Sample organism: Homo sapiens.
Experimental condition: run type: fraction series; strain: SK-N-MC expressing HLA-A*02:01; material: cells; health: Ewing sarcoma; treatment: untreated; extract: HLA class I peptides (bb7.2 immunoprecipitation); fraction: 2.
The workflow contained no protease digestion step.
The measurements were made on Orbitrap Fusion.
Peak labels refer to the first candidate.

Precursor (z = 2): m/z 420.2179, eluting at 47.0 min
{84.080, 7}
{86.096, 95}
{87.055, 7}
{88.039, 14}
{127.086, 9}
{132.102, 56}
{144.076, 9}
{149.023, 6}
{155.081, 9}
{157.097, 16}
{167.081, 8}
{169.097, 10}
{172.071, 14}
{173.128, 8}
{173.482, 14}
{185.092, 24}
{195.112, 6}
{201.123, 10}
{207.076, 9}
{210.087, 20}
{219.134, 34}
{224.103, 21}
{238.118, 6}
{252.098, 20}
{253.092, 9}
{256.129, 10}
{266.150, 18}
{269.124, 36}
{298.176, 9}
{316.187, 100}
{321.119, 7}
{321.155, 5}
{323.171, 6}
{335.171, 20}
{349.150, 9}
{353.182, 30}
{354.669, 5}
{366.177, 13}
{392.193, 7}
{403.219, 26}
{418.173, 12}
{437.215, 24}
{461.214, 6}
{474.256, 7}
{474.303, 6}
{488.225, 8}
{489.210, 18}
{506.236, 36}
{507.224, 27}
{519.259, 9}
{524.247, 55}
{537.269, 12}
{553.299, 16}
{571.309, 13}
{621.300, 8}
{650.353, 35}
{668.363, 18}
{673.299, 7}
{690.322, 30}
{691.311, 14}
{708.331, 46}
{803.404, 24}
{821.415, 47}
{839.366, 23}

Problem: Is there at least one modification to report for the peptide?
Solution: No, there is none to report.

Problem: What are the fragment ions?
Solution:
y1 132.102
y2 219.134
y3 316.187
y4 403.219
y5 474.256
y6 571.309
y7 668.363
b2 172.071
b3 269.124
b4 366.177
b5 437.215
b6 524.247
b7 621.300
b8 708.331
y2-H2O 201.123
y3-H2O 298.176
y6-H2O 553.299
y7-H2O 650.353
b3-NH3 252.098
b4-NH3 349.150
b6-H2O 506.236
b6-NH3 507.224
b8-H2O 690.322
b8-NH3 691.311
a1 87.055
a2 144.076
int(GP-CO) 127.086
int(GP) 155.081
int(SP-CO) 157.097
int(SP-H2O) 167.081
int(PA) 169.097
int(SP) 185.092
int(PP) 195.112
int(PAS-H2O) 238.118
int(PAS) 256.129
int(PPA) 266.150
int(GPPA) 323.171
int(PPAS) 353.182
int(PPASPS) 537.269
imm(L/I) 86.096

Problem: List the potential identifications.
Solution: NGPPASPSL 99%

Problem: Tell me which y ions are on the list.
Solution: y1, y2, y3, y4, y5, y6 and y7.

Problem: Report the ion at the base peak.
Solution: The peak at m/z 316.187 is y3: the last 3 residues (PSL), charge 1+.